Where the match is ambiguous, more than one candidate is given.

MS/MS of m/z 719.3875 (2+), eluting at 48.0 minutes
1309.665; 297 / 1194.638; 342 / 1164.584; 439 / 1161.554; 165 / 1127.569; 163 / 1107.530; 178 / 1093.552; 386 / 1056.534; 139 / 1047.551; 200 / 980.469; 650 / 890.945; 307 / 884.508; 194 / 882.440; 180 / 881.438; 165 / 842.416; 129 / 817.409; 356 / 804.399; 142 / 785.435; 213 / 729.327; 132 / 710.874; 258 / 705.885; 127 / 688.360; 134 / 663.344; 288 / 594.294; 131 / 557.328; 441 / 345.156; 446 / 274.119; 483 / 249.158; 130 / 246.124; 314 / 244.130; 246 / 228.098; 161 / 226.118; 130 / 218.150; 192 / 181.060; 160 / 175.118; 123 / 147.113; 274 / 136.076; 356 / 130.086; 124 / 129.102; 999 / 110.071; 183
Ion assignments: y1 +K = 147.11, y2 +A = 218.15, y5 +PEL = 557.33, y7 +EV = 785.44, y8 +V = 884.51, y10 +FY = 1194.64, y11 +N[Deamidated] = 1309.67, b2 +KN[Deamidated] = 244.13, b7 = 881.44, b9 +PE = 1107.53, y1-H2O = 129.10, y1-NH3 = 130.09, b2-H2O = 226.12, prec-NH3^2 = 710.87, imm(Y) = 136.08, b7+i = 882.44
Peptide matches:
1. KN[Deamidated]FYVEVPELAK, 0.99
Mods: deamidation on N2
Monoisotopic mass: 1436.7551 Da
Precursor error: +3.7 ppm
Cleavages seen: 8 of 11
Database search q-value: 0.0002
Protein match: Probable ATP-dependent RNA helicase DDX46 (DDX46, Q7L014)
Position in protein: 333-344
Neutral mass: 1436.760 Da

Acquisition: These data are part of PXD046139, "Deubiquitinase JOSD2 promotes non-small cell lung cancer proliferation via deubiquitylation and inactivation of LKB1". The material is from Homo sapiens. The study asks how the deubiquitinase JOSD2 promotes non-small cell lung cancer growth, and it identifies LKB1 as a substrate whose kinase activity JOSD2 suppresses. Sample details: material: cell lysate affinity pull-down. The digesting enzyme was trypsin. MS instrument: Q Exactive Plus | fragmentation: HCD.